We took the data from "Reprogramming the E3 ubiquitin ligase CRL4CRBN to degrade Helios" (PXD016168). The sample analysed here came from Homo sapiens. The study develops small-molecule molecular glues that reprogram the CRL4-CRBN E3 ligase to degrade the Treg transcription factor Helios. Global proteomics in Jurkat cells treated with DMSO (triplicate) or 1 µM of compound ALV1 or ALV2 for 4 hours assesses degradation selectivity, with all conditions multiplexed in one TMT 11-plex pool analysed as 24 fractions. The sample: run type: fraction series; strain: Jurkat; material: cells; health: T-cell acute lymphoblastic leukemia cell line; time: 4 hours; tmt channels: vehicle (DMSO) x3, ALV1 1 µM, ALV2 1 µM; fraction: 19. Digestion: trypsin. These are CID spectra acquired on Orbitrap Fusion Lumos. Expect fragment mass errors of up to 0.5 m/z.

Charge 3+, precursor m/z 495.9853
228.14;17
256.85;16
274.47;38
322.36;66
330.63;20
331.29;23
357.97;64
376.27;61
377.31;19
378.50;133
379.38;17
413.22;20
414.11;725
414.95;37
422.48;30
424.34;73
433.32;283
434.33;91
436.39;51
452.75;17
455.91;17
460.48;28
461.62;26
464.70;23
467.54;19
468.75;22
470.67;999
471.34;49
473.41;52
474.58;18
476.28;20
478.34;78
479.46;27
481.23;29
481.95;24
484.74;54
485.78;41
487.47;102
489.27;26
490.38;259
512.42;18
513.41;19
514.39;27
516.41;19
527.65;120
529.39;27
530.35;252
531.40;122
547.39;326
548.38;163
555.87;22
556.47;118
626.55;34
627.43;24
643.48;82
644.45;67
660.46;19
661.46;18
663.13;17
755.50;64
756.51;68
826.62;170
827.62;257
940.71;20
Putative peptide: [TMT6plex]-LAIVEALNGK[TMT6plex], 99%
Share of listed intensity explained: 61%
Bond coverage: 6 of 9
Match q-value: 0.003
Organism: Homo sapiens
Observed mass: 1484.934 Da
Termini: one end was not made by the enzyme
Stretches of unproven order: L1-V4
Fragment assignments:
376.27,y1
377.31,y1 iso1
378.50,b5++
414.11,b6++
433.32,y2
434.33,y2 iso1
470.67,b7++
490.38,parent-H2O+++
529.39,y3-H2O
530.35,y3-NH3
547.39,y3
555.87,b9++
626.55,b4
643.48,y4-NH3
755.50,b5
826.62,b6